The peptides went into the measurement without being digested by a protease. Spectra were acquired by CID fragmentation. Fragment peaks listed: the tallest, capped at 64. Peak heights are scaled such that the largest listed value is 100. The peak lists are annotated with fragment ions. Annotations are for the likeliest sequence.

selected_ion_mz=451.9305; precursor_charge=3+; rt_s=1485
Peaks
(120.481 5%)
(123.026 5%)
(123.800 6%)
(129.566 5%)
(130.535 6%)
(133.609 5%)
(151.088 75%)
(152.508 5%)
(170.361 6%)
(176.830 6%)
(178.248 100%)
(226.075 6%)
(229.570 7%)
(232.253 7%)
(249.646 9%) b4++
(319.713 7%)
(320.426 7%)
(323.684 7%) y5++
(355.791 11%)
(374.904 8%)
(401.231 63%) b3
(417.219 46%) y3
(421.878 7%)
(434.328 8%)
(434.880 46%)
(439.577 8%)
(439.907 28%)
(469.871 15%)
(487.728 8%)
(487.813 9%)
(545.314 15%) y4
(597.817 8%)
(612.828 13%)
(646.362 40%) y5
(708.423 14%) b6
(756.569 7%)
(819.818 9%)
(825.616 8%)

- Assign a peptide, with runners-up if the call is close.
  RMLPPLTKNQR
Conf.: very high

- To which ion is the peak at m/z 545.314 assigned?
  m/z 545.314, ion y4, the last 4 residues (KNQR), charge 1+.

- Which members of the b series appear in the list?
  b3, b4 and b6.